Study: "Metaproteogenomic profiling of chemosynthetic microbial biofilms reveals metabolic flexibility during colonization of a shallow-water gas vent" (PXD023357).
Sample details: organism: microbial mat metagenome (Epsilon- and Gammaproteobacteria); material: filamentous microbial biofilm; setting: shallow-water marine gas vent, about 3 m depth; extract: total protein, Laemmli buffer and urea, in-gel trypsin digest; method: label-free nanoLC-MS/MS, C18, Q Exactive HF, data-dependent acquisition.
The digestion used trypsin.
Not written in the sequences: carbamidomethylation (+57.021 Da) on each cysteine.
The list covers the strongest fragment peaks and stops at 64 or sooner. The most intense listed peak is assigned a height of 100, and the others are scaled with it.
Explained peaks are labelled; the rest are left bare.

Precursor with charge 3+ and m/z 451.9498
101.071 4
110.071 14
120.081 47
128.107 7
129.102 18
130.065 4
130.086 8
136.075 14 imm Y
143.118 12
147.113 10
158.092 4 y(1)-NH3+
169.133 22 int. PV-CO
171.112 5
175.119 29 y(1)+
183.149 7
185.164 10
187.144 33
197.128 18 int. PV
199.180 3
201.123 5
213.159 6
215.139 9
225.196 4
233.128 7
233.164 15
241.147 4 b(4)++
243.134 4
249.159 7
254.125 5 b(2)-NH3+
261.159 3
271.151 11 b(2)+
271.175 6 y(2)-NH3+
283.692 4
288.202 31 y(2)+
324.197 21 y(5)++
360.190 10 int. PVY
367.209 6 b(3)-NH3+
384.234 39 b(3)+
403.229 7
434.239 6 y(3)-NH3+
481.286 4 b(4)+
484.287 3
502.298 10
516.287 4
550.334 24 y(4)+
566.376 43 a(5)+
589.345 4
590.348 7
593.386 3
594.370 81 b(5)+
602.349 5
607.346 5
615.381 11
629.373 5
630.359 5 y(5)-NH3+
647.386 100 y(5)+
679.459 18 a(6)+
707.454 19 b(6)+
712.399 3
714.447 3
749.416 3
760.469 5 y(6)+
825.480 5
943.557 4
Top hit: NRLPILPVYIR (confidence 99%)
Chemical formula: C64H108N18O14 | Theoretical neutral mass: 1352.8292 Da | Precursor mass error: -1.2 ppm | Explained intensity: 62% | Cleavages seen: 8 of 10 | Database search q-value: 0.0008 | Measured neutral mass: 1352.828 Da